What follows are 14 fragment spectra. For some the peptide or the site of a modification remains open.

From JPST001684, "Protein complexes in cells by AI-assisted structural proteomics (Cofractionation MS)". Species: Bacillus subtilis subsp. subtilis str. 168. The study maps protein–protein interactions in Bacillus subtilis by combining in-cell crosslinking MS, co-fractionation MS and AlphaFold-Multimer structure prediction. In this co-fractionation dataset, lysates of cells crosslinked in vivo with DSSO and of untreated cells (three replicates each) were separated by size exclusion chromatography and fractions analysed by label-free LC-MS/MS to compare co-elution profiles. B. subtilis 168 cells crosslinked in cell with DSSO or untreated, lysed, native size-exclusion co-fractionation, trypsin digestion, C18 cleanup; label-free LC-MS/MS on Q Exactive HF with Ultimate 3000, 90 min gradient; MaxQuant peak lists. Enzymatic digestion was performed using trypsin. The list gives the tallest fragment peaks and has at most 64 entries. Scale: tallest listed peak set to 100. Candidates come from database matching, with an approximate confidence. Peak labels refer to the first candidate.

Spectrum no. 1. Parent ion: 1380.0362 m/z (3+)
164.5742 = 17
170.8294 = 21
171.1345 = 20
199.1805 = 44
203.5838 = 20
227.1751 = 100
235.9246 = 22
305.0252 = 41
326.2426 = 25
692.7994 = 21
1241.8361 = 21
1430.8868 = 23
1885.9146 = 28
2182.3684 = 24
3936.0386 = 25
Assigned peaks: y16 (1885.9146) | b2 +LL (227.1751) | b3 +V (326.2426) | a2 (199.1805)
Interpretation: LLVINNFYGTEAAFTLPDSLAPDEWKAEVLLTNDEAR selected as M+2 55%

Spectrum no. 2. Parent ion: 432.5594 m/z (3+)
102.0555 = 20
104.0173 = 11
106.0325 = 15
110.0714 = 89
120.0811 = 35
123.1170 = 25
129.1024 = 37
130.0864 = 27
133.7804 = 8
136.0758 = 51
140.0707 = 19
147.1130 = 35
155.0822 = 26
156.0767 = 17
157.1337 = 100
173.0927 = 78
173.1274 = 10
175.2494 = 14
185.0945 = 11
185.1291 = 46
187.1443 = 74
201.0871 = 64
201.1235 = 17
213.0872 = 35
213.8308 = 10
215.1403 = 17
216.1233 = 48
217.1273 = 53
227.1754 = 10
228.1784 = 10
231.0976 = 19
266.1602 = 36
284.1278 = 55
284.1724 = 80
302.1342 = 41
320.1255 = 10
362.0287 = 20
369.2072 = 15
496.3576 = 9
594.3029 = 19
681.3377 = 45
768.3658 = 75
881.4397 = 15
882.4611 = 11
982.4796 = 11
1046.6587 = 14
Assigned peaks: y1 +K (147.1130) | y2 +H (284.1724) | y3++ +F (216.1233) | y4 +Y (594.3029) | y5 +S (681.3377) | y6 +S (768.3658) | y7 +L (881.4397) | b2 +LA (185.1291) | y1-H2O (129.1024) | y1-NH3 (130.0864) | y2-H2O (266.1602) | a2 (157.1337) | int AE-CO (173.0927) | int LS-CO (173.1274) | int TL-CO (187.1443) | int AE (201.0871) | int LS (201.1235) | int ET-H2O (213.0872) | int TL (215.1403) | int ET (231.0976) | int AET (302.1342) | Imm-E (102.0555) | Imm-H (110.0714) | Imm-F (120.0811) | Imm-Y (136.0758)
Interpretation: LAETLSSYFHK 99%
Theoretical neutral mass: 1294.6558 Da
Precursor mass error: +0.5 ppm
Residues the ladder does not order: L1-A2, E3-T4

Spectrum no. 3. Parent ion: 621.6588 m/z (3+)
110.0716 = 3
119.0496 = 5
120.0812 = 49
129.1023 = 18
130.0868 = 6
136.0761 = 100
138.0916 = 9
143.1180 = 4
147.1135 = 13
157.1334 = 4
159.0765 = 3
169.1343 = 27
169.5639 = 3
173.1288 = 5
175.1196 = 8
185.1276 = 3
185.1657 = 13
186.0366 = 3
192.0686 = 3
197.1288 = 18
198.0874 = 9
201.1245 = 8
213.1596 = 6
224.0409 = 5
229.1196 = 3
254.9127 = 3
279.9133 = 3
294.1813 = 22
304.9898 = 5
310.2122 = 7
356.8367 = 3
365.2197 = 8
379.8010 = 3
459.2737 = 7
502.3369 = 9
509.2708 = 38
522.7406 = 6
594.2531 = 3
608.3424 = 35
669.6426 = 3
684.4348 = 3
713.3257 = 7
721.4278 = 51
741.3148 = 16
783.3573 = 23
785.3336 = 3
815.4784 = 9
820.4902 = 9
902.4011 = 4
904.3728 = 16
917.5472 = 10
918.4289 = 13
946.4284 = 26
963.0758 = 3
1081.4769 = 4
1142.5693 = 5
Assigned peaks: y1 +K (147.1135) | y2 +F (294.1813) | y3 +A (365.2197) | y5 +GS (509.2708) | y6 +V (608.3424) | y7 +L (721.4278) | y8 +V (820.4902) | y9 +P (917.5472) | y9++ (459.2737) | b2 +GT (159.0765) | b7 (783.3573) | b8 +Y (946.4284) | b10 +PV (1142.5693) | y1-H2O (129.1023) | y1-NH3 (130.0868) | a8 (918.4289) | int PV-CO (169.1343) | int VL-CO (185.1657) | int PV (197.1288) | int VL (213.1596) | int PVL (310.2122) | Imm-F (120.0812) | Imm-Y (136.0761)
Interpretation: GTLNVEFYPVLVGSAFK with a sodium ion in place of a proton (+21.982 Da); the site is not settled 90%

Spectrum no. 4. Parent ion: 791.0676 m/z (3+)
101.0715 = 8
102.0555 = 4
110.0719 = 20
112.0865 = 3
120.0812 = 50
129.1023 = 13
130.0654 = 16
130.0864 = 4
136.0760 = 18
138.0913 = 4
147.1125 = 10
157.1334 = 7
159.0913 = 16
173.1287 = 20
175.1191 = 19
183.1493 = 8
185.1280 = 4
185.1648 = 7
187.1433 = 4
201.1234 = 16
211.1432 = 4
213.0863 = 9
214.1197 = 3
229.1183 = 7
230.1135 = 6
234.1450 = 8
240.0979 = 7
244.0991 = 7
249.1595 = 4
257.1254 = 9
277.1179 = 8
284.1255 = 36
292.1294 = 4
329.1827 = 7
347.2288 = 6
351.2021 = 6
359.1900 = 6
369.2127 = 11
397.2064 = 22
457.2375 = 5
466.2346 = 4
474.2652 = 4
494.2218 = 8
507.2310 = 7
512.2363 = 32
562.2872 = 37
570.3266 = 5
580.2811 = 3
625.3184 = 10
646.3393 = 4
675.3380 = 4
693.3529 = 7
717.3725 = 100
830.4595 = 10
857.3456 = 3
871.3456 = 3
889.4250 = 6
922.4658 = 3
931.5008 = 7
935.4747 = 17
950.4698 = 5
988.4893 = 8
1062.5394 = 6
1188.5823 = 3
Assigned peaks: y1 +R (175.1191) | y4 +ASC[+71.0371] (507.2310) | y6 +PI (717.3725) | y6++ (359.1900) | y7 +L (830.4595) | y8 +T (931.5008) | b2 +SI (201.1234) | b3 +Q (329.1827) | b4 +Q (457.2375) | b5 +I (570.3266) | a2 (173.1287) | int PIAS (369.2127) | Imm-Q (101.0715) | Imm-E (102.0555) | Imm-R-NH3 (112.0865) | Imm-F (120.0812)
Interpretation: SIQQIFETSFEQTLPIASC[+71.0371]R selected as M+2 90%

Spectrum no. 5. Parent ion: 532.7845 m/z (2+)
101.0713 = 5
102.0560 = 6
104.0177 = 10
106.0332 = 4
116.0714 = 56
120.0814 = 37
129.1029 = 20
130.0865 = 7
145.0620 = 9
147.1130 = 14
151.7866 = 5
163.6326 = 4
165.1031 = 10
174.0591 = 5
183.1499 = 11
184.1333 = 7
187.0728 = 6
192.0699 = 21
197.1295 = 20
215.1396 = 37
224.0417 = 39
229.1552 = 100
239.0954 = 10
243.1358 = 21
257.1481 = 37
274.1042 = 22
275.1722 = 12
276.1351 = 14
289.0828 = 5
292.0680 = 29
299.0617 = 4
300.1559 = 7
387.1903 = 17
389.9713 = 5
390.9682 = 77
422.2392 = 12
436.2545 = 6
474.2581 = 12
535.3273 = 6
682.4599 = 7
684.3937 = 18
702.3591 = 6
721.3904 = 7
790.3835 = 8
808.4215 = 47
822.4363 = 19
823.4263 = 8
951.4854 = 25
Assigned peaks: y1 +K (147.1130) | y2 +Q (275.1722) | y3 +F (422.2392) | y4 +L (535.3273) | y6 +GE (721.3904) | y7 +S (808.4215) | y8 +E(me) (951.4854) | b2 +IE(me) (257.1481) | b7 (790.3835) | y1-H2O (129.1029) | y1-NH3 (130.0865) | a2 (229.1552) | int SGE (274.1042) | int GEL (300.1559) | int SGEL (387.1903) | Imm-Q (101.0713) | Imm-E (102.0560) | Imm-F (120.0814)
Interpretation: IE(me)SGELFQK 90%
Theoretical neutral mass: 1063.5550 Da
Precursor mass error: -0.5 ppm
Residues the ladder does not order: G4-E5

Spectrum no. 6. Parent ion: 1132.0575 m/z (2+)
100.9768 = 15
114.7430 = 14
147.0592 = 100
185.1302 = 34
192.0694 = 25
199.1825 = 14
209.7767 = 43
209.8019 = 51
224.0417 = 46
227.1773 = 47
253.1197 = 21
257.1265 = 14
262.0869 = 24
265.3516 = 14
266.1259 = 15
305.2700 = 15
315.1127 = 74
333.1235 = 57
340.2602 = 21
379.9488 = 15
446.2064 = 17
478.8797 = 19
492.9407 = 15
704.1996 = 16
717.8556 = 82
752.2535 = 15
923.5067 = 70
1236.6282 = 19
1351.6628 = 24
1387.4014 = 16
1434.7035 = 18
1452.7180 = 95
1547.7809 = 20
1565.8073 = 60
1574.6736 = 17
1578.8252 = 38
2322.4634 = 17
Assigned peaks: y2 +AY (253.1197) | b2 +IL (227.1773) | b3 +I (340.2602) | b8 (923.5067) | b11 +PDT (1236.6282) | b12 +D (1351.6628) | b13 +T (1452.7180) | b14 +I (1565.8073) | b13-H2O (1434.7035) | b13-H2O++ (717.8556) | b14-H2O (1547.7809) | a2 (199.1825) | int AI (185.1302) | int C[+71.0371]S (262.0869) | int HQ (266.1259) | int C[+71.0371]SA-H2O (315.1127) | int C[+71.0371]SA (333.1235) | int IC[+71.0371]SA (446.2064)
Interpretation: ILIFGHQNPDTDTIC[+71.0371]SAIAY 90%

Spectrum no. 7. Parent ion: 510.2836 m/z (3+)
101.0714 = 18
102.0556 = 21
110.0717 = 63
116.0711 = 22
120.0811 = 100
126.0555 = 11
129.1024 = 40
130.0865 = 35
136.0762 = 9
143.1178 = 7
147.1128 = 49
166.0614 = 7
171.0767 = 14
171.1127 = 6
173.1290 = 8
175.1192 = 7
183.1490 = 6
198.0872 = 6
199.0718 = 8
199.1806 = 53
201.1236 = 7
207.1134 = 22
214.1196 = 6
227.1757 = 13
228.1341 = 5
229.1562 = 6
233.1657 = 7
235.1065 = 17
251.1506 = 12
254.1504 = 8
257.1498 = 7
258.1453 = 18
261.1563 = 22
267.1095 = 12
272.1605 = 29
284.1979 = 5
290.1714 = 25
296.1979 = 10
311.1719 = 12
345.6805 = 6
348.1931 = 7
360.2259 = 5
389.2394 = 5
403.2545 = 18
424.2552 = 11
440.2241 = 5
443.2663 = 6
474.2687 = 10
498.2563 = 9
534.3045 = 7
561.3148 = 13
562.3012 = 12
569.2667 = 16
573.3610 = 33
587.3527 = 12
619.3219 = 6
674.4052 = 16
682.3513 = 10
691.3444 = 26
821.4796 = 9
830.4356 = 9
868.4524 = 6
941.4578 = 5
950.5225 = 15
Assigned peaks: y1 +K (147.1128) | y2 +E(me) (290.1714) | y3 +L (403.2545) | y5 +GL (573.3610) | y6 +T (674.4052) | y7 +F (821.4796) | y8 +E (950.5225) | y1-H2O (129.1024) | y1-NH3 (130.0865) | y2-H2O (272.1605) | b2-H2O (198.0872) | b2-NH3 (199.0718) | b3-H2O (311.1719) | b4-H2O (424.2552) | b5-H2O (561.3148) | b5-NH3 (562.3012) | b6-NH3 (691.3444) | b6-H2O++ (345.6805) | b9-H2O++ (498.2563) | a1 (101.0714) | int GL-CO (143.1178) | int GL (171.1127) | int SI-CO (173.1290) | int II-CO (199.1806) | int SI (201.1236) | int II (227.1757) | int LE(me)-CO (229.1562) | int IH (251.1506) | int LE(me) (257.1498) | int HE (267.1095) | int GLL (284.1979) | Imm-E (102.0556) | Imm-H (110.0717) | Imm-F (120.0811)
Interpretation: QSIIHEFTGLLE(me)K 90%
Theoretical neutral mass: 1527.8297 Da
Precursor mass error: -0.5 ppm
Residues the ladder does not order: Q1-H5, G9-L10

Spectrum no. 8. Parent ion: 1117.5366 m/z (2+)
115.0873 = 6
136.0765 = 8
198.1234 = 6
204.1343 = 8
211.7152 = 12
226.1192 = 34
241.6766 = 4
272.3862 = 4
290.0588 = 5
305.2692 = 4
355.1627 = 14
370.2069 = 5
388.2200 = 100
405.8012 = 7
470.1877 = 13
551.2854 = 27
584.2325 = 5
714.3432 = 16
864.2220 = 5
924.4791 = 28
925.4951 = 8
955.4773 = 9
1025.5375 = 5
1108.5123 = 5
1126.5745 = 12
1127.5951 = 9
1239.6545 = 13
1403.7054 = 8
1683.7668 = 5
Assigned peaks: y2 +GK (204.1343) | y4 +PS (388.2200) | y5 +Y (551.2854) | y6 +Y (714.3432) | y8 +PI (924.4791) | y9 +T (1025.5375) | y10 +T (1126.5745) | y11 +I (1239.6545) | b2 +PQ (226.1192) | b3 +E (355.1627) | b4 +N(deam) (470.1877) | b5 +N (584.2325) | b9 (1108.5123) | b14 (1683.7668) | y4-H2O (370.2069) | a2 (198.1234) | Imm-Y (136.0765)
Interpretation: PQEN(deam)NTFYITTPIYYPSGK 90%; else PQENN(deam)TFYITTPIYYPSGK 10%
The site of the modification is ambiguous.
Theoretical neutral mass: 2233.0579 Da
Precursor mass error: +0.3 ppm
Residues the ladder does not order: P1-Q2, T6-Y8, P12-I13, P16-S17, G18-K19

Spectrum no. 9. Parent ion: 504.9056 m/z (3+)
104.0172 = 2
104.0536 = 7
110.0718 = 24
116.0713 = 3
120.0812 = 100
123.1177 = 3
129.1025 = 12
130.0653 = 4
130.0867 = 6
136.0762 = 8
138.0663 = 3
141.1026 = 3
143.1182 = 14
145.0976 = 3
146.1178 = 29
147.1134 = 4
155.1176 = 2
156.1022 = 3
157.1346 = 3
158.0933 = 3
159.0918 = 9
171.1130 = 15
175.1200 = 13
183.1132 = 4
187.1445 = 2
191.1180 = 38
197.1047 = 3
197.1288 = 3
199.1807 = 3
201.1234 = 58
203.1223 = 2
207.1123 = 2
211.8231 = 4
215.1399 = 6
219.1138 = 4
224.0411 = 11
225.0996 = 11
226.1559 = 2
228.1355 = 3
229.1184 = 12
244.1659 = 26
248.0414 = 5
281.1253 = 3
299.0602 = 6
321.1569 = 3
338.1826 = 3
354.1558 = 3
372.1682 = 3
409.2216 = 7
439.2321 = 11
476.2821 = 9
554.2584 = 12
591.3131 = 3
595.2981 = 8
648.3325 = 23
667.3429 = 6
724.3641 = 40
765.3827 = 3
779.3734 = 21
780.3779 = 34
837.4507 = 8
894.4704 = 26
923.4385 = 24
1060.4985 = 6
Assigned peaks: y1 +R (175.1200) | y2 +Y (338.1826) | y3 +A (409.2216) | y4 +W (595.2981) | y6 +GQ (780.3779) | y7 +E(me) (923.4385) | y8 +H (1060.4985) | b2 +AF (219.1138) | y1-NH3 (158.0933) | y2-NH3 (321.1569) | a2 (191.1180) | int FSH-H2O (354.1558) | int FSH (372.1682) | Imm-H (110.0718) | Imm-F (120.0812) | Imm-Y (136.0762) | Imm-W (159.0918)
Interpretation: AFFSHE(me)GQWAYR 90%
Theoretical neutral mass: 1511.6946 Da
Precursor mass error: +0.2 ppm
Residues the ladder does not order: A1-F2, F3-S4, G7-Q8

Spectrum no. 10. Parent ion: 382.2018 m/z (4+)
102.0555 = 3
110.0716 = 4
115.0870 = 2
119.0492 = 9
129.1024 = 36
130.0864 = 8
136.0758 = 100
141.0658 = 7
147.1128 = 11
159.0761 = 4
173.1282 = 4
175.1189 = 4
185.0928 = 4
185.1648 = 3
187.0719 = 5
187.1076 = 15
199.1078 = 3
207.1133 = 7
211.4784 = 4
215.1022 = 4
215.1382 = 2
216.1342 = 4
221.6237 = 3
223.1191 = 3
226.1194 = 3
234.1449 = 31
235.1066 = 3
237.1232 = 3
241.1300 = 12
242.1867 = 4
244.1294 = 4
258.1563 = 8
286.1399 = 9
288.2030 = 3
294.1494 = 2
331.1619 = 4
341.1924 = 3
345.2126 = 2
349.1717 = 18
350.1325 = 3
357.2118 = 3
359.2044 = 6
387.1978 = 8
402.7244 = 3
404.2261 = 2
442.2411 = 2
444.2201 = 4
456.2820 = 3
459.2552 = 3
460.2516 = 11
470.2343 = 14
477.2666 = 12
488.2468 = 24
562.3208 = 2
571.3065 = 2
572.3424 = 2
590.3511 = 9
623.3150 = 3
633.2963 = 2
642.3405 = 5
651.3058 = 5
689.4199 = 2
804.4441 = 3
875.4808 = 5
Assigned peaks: y1 +K (147.1128) | y2 +S (234.1449) | y3 +N(deam) (349.1717) | y4 +K (477.2666) | y5 +I (590.3511) | y6 +V (689.4199) | y6++ (345.2126) | y7 +D (804.4441) | y7++ (402.7244) | y8 +A (875.4808) | b2 +TR (258.1563) | b3 +E (387.1978) | b4 +T (488.2468) | b5 +Y (651.3058) | y1-H2O (129.1024) | y1-NH3 (130.0864) | y2-H2O (216.1342) | y3-H2O (331.1619) | y4-H2O (459.2552) | y5-H2O (572.3424) | b2-NH3 (241.1300) | b4-H2O (470.2343) | b5-H2O (633.2963) | a3 (359.2044) | a4 (460.2516) | a5 (623.3150) | int AD-CO (159.0761) | int AD (187.0719) | int DV-CO (187.1076) | int YA-CO (207.1133) | int DV (215.1022) | int YA (235.1066) | int IK (242.1867) | int KN(deam) (244.1294) | int ADV (286.1399) | int YAD (350.1325) | int IKN(deam) (357.2118) | int DVIK (456.2820) | Imm-E (102.0555) | Imm-Y (136.0758)
Interpretation: TRETYADVIKN(deam)SK 99%
Theoretical neutral mass: 1524.7784 Da
Precursor mass error: -0.2 ppm
Residues the ladder does not order: T1-R2

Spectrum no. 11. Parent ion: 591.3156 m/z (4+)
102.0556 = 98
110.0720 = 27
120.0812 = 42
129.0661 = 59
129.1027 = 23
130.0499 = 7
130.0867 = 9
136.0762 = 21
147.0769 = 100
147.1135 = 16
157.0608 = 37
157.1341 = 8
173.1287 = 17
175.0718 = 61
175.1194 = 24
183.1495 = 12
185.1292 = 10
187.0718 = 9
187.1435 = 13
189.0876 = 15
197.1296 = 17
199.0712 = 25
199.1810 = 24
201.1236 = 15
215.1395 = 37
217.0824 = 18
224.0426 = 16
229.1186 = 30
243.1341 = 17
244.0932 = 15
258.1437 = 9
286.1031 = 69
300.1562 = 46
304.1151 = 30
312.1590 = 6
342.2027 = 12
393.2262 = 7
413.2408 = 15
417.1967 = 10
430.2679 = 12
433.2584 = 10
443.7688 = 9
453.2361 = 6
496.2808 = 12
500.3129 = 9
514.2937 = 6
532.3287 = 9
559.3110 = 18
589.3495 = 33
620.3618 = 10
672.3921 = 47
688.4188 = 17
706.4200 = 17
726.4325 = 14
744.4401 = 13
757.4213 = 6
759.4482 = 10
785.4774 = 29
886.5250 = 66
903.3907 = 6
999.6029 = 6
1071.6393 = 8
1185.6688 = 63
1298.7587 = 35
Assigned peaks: y1 +K (147.1135) | y3++ +LL (187.1435) | y6 +SDI (688.4188) | y7 +P (785.4774) | y8 +T (886.5250) | y8++ (443.7688) | y9 +L (999.6029) | y9++ (500.3129) | b2 +IT (215.1395) | y1-H2O (129.1027) | y1-NH3 (130.0867) | b2-H2O (197.1296) | Imm-E (102.0556) | Imm-H (110.0720)
Interpretation: ITHC[+71.0371]VHKEQSELTPSDILLK 90%

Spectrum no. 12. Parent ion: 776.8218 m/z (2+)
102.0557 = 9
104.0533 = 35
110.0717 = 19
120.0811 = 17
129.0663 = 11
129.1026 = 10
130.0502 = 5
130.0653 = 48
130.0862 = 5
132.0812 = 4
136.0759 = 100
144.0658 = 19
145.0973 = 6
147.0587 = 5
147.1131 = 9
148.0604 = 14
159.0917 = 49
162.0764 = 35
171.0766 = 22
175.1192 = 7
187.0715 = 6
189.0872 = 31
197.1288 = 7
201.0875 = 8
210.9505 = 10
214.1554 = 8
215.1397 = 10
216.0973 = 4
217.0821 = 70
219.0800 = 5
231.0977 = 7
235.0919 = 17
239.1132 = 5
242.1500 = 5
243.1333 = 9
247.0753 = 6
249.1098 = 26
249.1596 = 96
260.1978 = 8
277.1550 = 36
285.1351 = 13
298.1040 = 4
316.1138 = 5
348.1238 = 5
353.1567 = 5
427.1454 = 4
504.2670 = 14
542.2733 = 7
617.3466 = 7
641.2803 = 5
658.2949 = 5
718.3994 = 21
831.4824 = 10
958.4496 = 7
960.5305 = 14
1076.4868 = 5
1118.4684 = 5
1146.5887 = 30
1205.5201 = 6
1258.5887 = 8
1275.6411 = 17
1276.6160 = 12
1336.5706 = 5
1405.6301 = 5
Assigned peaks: none
Interpretation: no peptide assigned

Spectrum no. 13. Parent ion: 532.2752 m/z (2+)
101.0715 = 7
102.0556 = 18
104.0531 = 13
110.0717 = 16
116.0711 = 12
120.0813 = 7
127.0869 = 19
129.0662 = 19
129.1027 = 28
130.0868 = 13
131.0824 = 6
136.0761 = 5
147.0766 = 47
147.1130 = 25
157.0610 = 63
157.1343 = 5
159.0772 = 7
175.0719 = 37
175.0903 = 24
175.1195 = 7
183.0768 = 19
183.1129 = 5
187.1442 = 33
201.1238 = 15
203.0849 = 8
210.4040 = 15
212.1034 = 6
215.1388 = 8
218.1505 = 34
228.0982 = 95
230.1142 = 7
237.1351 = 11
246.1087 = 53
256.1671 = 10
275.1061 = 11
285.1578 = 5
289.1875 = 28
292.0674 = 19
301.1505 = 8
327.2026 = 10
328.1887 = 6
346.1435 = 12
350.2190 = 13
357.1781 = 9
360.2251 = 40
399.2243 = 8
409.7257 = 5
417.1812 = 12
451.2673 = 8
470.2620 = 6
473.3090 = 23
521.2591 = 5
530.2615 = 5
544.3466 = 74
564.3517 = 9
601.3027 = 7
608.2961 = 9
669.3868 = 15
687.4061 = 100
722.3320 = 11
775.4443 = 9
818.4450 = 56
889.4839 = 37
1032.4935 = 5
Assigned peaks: y1 +K (147.1130) | y2 +A (218.1505) | y3 +A (289.1875) | y4 +A (360.2251) | y5 +I (473.3090) | y6 +A (544.3466) | y7 +E(me) (687.4061) | y8 +M (818.4450) | y8++ (409.7257) | y9 +A (889.4839) | b2 +SS (175.0719) | b3 +A (246.1087) | y1-H2O (129.1027) | y1-NH3 (130.0868) | y2-NH3 (201.1238) | b2-H2O (157.0610) | b3-H2O (228.0982) | a2 (147.0766) | int SA-CO (131.0824) | int SA (159.0772) | int AM-CO (175.0903) | int AM (203.0849) | int AIA (256.1671) | int ME(me) (275.1061) | int AIAA (327.2026) | int E(me)AI (328.1887) | int AME(me) (346.1435) | int E(me)AIA (399.2243) | int AME(me)A (417.1812) | Imm-M (104.0531)
Interpretation: SSAME(me)AIAAAK 90%
Theoretical neutral mass: 1062.5379 Da
Precursor mass error: -2.0 ppm
Residues the ladder does not order: none

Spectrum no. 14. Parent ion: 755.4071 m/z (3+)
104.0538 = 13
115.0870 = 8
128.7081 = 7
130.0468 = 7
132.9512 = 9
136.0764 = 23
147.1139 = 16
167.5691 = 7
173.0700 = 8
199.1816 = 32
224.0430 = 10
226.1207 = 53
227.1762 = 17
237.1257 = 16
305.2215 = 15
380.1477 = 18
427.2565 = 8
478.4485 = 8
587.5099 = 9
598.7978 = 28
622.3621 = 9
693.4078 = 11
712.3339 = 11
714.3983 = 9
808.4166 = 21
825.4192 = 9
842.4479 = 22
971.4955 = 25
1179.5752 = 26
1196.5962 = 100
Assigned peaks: y1 +K (147.1139) | y5 (622.3621) | y7 +DA (808.4166) | y8 +Y (971.4955) | y10 +PQ (1196.5962) | y10++ (598.7978) | b2 +LI (227.1762) | b6 (714.3983) | b7 +Q (842.4479) | y10-NH3 (1179.5752) | b7-NH3 (825.4192) | a2 (199.1816) | int PQ (226.1207) | Imm-M (104.0538) | Imm-Y (136.0764)
Interpretation: LIIENMQLLPQYDAFTNLK 90%
Theoretical neutral mass: 2263.1922 Da
Precursor mass error: +3.2 ppm
Residues the ladder does not order: I3-M6, P10-Q11, D13-A14, F15-L18